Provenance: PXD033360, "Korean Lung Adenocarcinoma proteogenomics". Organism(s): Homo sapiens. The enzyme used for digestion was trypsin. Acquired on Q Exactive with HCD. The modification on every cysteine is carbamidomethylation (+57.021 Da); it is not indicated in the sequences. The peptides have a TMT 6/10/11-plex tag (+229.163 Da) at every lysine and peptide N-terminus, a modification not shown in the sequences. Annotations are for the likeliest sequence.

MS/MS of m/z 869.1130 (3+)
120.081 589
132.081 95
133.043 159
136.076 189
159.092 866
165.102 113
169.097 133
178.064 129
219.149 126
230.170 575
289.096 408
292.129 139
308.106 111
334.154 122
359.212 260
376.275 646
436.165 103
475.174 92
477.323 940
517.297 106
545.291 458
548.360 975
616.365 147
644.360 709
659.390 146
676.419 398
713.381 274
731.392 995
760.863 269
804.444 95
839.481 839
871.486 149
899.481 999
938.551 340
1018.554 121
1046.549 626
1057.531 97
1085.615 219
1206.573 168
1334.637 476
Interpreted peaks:
y1 +K	376.28
y2 +T	477.32
y3 +A	548.36
y4 +Q	676.42
y5 +Y	839.48
y6 +V	938.55
y7 +F	1085.62
b1 +E	359.21
b2 +W	545.29
b3 +V	644.36
b4 +S	731.39
b6 +PA	899.48
b7 +F	1046.55
b8 +C	1206.57
b9 +Q	1334.64
y4-NH3	659.39
b4-H2O	713.38
a2	517.30
a3	616.37
a6	871.49
a7	1018.55
PA internal	169.10
CQ internal	289.10
YQ internal	292.13
FC internal	308.11
WF internal	334.15
FCQ internal	436.17
CQW internal	475.17
immonium F	120.08
immonium C(cam)	133.04
immonium Y	136.08
immonium W	159.09
cleaved tag	230.17
Candidate: EWVSPAFCQWFVYQATK
ID confidence: secure, 99%
PTMs: only the fixed ones | Formula: C119[13C]8H179N25[15N]2O30S | Intensity explained: 94% | Cleavages seen: 15 of 16 | Protein: Mast cell carboxypeptidase A (CPA3, P15088) | Location: 179-195 | Organism: Homo sapiens | Precursor neutral mass: 2604.317 Da | Residues whose order the peaks leave open: P5-A6